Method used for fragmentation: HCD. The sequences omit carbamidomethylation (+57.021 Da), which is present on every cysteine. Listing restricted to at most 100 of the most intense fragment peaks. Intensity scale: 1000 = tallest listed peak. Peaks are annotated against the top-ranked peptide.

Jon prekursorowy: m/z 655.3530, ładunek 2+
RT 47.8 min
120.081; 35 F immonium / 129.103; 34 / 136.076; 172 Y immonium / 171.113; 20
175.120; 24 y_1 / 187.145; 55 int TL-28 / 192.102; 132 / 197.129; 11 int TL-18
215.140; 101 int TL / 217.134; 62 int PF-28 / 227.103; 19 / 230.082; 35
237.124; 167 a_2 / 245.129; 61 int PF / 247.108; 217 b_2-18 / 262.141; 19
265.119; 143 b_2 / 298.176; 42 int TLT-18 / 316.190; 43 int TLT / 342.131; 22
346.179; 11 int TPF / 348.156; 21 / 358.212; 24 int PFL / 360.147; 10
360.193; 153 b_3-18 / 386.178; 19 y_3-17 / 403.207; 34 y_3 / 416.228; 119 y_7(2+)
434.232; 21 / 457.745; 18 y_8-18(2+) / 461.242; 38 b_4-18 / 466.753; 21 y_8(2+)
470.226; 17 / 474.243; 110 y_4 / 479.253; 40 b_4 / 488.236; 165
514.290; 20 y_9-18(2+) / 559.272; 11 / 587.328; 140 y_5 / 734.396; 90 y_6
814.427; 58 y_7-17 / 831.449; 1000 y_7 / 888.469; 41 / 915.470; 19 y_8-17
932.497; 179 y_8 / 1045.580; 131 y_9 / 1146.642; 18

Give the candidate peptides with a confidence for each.
YTLTPFLANNR
Match confidence: 99%